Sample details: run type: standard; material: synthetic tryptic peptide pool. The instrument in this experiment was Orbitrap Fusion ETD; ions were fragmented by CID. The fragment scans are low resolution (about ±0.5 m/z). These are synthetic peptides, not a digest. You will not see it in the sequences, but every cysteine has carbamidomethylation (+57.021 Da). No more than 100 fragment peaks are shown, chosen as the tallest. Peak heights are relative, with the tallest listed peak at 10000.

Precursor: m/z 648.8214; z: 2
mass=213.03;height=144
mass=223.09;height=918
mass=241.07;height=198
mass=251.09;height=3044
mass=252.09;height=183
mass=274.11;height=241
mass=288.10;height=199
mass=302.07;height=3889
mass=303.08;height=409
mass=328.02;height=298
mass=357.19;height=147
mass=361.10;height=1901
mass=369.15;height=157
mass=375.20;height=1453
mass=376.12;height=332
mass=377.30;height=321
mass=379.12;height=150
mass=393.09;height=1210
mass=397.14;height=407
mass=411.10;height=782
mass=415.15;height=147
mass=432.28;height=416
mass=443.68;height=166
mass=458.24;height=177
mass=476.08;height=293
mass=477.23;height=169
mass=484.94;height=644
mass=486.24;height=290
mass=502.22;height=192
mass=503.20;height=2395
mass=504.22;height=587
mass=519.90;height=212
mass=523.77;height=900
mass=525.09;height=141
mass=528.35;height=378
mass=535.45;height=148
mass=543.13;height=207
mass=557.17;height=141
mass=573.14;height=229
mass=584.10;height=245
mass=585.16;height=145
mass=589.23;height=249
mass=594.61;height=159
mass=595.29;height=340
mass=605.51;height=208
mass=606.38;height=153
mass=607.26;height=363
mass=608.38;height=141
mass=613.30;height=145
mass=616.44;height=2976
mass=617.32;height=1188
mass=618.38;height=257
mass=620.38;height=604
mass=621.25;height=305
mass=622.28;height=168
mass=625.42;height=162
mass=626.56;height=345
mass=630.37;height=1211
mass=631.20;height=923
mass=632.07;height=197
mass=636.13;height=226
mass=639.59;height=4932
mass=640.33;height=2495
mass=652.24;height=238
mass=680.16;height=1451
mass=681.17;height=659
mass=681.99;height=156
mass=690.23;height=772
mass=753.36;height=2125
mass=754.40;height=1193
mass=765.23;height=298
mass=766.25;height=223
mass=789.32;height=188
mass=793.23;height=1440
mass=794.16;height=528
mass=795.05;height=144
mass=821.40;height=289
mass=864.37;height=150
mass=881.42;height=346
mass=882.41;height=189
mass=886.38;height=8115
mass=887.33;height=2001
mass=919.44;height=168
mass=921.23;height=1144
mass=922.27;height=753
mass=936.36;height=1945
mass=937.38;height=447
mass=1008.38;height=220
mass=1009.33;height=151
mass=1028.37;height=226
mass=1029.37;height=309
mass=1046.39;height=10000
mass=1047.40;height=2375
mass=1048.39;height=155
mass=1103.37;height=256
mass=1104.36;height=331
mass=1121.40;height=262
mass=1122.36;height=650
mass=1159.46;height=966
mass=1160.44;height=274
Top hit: HLCPVTLDGER 99%
Mods: only the fixed ones | Formula: C54H89N17O18S | Monoisotopic mass: 1295.6292 Da | Precursor error: -0.8 ppm | Bond coverage: 7 of 10 | Neutral mass: 1295.628 Da | Order not shown by the fragments: P4-V5, T6-L7, G9-E10
Fragment annotation:
361.10 y3
476.08 y4
886.38 y8
1046.39 y9
523.77 y9++
1159.46 y10
251.09 b2
411.10 b3
607.26 b5
821.40 b7
936.36 b8
1122.36 b10
1028.37 y9-H2O
1029.37 y9-NH3
393.09 b3-H2O
1104.36 b10-H2O
223.09 a2
639.59 prec-H2O++
608.38 b5 M+1
887.33 y8 M+1
937.38 b8 M+1
1047.40 y9 M+1
1160.44 y10 M+1